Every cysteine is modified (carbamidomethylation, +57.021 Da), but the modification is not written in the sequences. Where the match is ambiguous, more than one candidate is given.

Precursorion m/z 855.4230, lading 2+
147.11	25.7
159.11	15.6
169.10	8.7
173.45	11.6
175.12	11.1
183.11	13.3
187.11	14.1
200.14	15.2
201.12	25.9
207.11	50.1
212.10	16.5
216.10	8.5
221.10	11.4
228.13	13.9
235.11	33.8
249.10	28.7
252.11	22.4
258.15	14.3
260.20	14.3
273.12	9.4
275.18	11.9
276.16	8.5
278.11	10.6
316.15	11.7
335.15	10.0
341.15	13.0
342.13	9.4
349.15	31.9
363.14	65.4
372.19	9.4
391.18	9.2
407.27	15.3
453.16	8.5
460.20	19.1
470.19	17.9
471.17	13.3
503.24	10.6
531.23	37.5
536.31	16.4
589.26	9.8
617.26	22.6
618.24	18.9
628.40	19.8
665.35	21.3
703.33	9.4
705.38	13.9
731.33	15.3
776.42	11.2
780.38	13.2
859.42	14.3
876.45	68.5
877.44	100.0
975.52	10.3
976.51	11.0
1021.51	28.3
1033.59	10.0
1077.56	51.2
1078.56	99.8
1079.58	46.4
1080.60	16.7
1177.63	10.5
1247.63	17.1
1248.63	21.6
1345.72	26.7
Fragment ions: y_1 at 147.11, y_2 at 260.20, y_3 at 407.27, y_4 at 536.31, y_5 at 665.35, y_6 at 780.38, y_7 at 877.44, y_8 at 976.51, b_2 at 235.11, b_3 at 349.15, y_7-H2O at 859.42, b_6-NH3 at 589.26, a_2 at 207.11, internal LGS at 258.15, internal GSQ at 273.12, internal PN[Deamidated]E at 342.13, internal NLGS at 372.19, internal PN[Deamidated]EE at 471.17, internal PN[Deamidated]EEF at 618.24, internal PN[Deamidated]EEFI at 731.33
Match: AYNLGSQVPN[Deamidated]EEFIK
Posterior probability: 55%
Lower-ranked matches: AYN[Deamidated]LGSQVPNEEFIK (confidence 20%); AYNLGSQ[Deamidated]VPNEEFIK (confidence 5%)
Same sequence; the site is what is uncertain.
Neutral mass: 1708.831 Da

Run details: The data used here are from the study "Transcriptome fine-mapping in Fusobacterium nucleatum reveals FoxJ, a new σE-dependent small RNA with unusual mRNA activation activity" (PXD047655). Sample species: Fusobacterium nucleatum subsp. nucleatum ATCC 23726. Enzyme: trypsin. Spectra were acquired by HCD fragmentation; the instrument was Orbitrap Fusion.